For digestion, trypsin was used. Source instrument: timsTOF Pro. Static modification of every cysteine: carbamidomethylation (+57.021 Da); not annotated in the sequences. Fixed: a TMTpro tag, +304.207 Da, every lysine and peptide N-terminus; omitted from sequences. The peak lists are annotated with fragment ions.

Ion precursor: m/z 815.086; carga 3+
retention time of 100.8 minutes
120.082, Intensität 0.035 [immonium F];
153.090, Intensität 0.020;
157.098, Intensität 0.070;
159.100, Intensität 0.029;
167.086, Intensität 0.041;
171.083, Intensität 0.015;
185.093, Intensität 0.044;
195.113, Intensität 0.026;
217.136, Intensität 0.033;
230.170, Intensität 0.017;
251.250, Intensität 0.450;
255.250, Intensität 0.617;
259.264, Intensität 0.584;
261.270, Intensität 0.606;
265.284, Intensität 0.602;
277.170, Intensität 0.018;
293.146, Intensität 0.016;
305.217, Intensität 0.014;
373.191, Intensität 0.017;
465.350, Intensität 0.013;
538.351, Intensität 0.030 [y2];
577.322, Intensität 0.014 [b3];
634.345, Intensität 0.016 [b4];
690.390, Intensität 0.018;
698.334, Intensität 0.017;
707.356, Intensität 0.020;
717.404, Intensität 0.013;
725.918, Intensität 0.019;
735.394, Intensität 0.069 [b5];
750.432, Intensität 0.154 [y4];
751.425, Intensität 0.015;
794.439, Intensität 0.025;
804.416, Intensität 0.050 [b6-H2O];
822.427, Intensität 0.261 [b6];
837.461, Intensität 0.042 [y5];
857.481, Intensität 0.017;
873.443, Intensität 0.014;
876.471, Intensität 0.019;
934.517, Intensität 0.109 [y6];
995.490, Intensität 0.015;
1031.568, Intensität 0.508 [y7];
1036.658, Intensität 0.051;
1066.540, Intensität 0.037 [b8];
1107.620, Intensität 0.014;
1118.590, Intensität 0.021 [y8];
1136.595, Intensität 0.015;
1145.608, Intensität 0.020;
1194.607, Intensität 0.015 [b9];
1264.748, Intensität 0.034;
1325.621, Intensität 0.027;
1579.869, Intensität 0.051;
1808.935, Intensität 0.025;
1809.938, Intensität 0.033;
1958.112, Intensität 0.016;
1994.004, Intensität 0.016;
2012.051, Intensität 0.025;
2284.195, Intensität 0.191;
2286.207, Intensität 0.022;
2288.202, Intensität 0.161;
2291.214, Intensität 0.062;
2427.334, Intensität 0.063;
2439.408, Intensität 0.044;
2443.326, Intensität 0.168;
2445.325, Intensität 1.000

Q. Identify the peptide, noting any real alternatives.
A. GSQGTSPFQMSPPSPDSK
Certainty: 0.99

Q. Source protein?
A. Liprin-beta-1 isoform X1 (Ppfibp1, A0A9J7H8G1), residues 552 to 569 (not unique: other genes encoding it, 1).

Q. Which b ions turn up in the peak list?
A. b3, b4, b5, b6, b8 and b9.